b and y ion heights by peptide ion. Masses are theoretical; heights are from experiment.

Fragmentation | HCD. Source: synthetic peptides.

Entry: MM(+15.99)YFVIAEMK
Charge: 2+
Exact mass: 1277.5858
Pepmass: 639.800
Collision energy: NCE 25
(147.113 40) y(1)+
(278.153 110) y(2)+
(279.083 519) b(2)+
(407.196 50) y(3)+
(442.146 170) b(3)+
(478.233 150) y(4)+
(500.762 20) y(8)++
(574.280 160) y(9)++
(589.215 70) b(4)+
(591.317 170) y(5)+
(688.283 60) b(5)+
(690.385 190) y(6)+
(801.367 30) b(6)+
(837.454 330) y(7)+
(872.404 20) b(7)+
(1000.517 999) y(8)+
(1147.553 90) y(9)+
$$$$

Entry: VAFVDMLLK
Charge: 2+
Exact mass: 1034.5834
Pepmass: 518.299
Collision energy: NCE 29
(147.113 30) y(1)+
(171.113 410) b(2)+
(260.197 60) y(2)+
(318.181 80) b(3)+
(373.281 40) y(3)+
(433.246 140) y(7)++
(504.321 70) y(4)+
(619.348 350) y(5)+
(718.417 380) y(6)+
(865.485 999) y(7)+
(936.522 440) y(8)+
$$$$

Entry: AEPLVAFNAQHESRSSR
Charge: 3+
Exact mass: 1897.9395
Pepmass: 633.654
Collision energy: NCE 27
(201.087 139) b(2)+
(298.140 23) b(3)+
(411.224 23) b(4)+
(510.292 46) b(5)+
(586.282 70) y(10)++
(659.816 279) y(11)++
(695.335 674) y(12)++
(744.869 813) y(13)++
(801.411 209) y(14)++
(849.937 999) y(15)++
$$$$

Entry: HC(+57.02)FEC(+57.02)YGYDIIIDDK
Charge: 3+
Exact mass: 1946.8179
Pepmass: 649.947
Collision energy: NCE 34
(147.113 470) y(1)+
(262.140 799) y(2)+
(298.097 539) b(2)+
(367.623 90) b(5)++
(377.167 909) y(3)+
(445.165 340) b(3)+
(490.251 949) y(4)+
(574.208 719) b(4)+
(603.335 999) y(5)+
(716.419 460) y(6)+
(734.238 889) b(5)+
(831.446 789) y(7)+
(897.302 360) b(6)+
(954.323 669) b(7)+
(994.509 240) y(8)+
(1051.531 500) y(9)+
(1117.387 60) b(8)+
(1232.414 330) b(9)+
$$$$

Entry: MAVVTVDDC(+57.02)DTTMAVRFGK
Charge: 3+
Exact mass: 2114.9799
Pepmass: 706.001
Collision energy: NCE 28
(147.113 20) y(1)+
(203.085 480) b(2)+
(204.134 10) y(2)+
(302.153 430) b(3)+
(351.203 40) y(3)+
(401.222 50) b(4)+
(502.269 30) b(5)+
(507.304 110) y(4)+
(606.372 30) y(5)+
(643.305 80) y(11)++
(677.409 90) y(6)+
(700.818 110) y(12)++
(758.332 270) y(13)++
(807.866 320) y(14)++
(858.390 999) y(15)++
(907.924 639) y(16)++
(909.497 60) y(8)+
(957.458 320) y(17)++
(992.977 140) y(18)++
(1010.545 70) y(9)+
(1125.572 40) y(10)+
(1285.603 30) y(11)+
(1400.630 10) y(12)+
(1515.657 40) y(13)+
$$$$